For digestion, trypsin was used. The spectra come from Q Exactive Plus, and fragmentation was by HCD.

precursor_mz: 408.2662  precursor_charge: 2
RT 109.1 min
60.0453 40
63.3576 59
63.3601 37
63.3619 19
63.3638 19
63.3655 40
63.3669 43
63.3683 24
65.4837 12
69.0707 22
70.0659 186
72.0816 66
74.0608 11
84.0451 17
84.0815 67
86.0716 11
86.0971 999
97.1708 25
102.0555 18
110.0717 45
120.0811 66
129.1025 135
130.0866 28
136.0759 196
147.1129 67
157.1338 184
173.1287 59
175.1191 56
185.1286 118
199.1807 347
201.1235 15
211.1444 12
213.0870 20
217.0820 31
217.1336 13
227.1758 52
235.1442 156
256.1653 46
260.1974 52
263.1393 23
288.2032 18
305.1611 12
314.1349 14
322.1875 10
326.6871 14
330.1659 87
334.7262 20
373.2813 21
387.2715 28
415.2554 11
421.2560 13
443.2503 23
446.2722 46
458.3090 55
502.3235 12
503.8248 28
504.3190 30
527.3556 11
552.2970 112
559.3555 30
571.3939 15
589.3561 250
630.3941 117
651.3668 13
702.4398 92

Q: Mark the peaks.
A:
| m/z | ion |
|---|---|
| 147.1129 | y1 |
| 260.1974 | y2 |
| 373.2813 | y3 |
| 502.3235 | y4 |
| 589.3561 | y5 |
| 702.4398 | y6 |
| 227.1758 | b2 |
| 443.2503 | b4 |
| 129.1025 | y1-18 |
| 130.0866 | y1-17 |
| 199.1807 | a2 |
| 415.2554 | a4 |
| 173.1287 | internal IS-28 |
| 201.1235 | internal IS |
| 217.0820 | internal SE |
| 330.1659 | internal ISE |
| 60.0453 | immonium S |
| 84.0451 | immonium E-18 |
| 84.0815 | immonium K-17 |
| 86.0971 | immonium L/I |
| 102.0555 | immonium E |

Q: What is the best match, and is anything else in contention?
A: IISELLK (prob. 0.98)